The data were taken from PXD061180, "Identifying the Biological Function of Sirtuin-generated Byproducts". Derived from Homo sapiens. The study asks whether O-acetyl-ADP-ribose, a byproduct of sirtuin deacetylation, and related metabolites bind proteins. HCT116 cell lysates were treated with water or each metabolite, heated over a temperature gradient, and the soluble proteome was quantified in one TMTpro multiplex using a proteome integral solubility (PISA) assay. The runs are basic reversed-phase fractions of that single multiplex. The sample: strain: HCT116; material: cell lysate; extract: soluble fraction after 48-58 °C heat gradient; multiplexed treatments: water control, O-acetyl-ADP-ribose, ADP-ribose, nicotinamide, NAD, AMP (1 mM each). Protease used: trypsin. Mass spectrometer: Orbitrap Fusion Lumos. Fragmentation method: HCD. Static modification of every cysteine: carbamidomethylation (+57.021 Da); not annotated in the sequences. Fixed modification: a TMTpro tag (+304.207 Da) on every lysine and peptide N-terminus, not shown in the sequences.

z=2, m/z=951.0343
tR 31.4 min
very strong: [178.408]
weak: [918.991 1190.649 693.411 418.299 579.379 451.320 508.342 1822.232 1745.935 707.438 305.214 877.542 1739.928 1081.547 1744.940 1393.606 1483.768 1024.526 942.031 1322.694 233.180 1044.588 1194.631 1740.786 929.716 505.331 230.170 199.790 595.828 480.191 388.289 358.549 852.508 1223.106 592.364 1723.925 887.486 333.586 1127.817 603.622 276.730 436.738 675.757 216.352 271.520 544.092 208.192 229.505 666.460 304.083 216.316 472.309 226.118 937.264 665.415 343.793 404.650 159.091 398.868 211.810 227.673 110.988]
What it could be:
1. LSSTW(+15.99)EGIQAGK | 0.75
Measured neutral mass: 1900.054 Da
Fragment annotation:
159.091 → Imm-W
305.214 → intact tag
418.299 → b1
451.320 → y1
505.331 → b2
508.342 → y2
579.379 → y3
592.364 → b3
595.828 → y8-H2O++
665.415 → a4
693.411 → b4
707.438 → y4
877.542 → y6
942.031 → p-H2O++
1024.526 → b6
1081.547 → b7
1190.649 → y8-H2O
1194.631 → b8
1322.694 → b9
1483.768 → y11